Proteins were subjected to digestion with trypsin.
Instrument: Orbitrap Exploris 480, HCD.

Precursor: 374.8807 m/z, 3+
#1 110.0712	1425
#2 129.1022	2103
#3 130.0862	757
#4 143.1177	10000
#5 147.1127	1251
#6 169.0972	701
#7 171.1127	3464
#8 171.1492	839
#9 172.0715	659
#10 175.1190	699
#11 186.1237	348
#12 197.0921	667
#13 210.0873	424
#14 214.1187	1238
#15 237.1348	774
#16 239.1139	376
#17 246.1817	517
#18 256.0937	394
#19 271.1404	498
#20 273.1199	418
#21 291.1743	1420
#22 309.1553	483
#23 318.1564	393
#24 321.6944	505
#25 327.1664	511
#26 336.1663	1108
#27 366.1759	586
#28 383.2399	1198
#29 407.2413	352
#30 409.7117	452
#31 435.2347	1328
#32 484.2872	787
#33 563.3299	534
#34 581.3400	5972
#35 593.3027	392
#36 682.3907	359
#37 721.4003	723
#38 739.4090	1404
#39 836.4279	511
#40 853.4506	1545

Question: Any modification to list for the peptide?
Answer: No, nothing to report.

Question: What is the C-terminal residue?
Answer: Residue: lysine (K).

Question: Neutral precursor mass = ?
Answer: First m/z − 1.00728, then × 3: 1121.620 Da.

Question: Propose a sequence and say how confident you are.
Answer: AVVNGTPTHVK (prob. 99%)

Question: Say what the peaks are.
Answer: 110.0712: imm H; 129.1022: y1-H2O; 130.0862: y1-NH3; 143.1177: a2; 147.1127: y1; 171.1127: b2; 172.0715: internal-NG; 186.1237: internal-VN-CO; 214.1187: internal-VN; 237.1348: internal-HV; 239.1139: internal-TH; 246.1817: y2; 271.1404: internal-VNG; 273.1199: internal-NGT; 291.1743: y5++; 318.1564: internal-PTH-H2O; 336.1663: internal-PTH; 383.2399: y3; 435.2347: internal-PTHV; 484.2872: y4; 563.3299: y5-H2O; 581.3400: y5; 682.3907: y6; 721.4003: y7-H2O; 739.4090: y7; 836.4279: y8-NH3; 853.4506: y8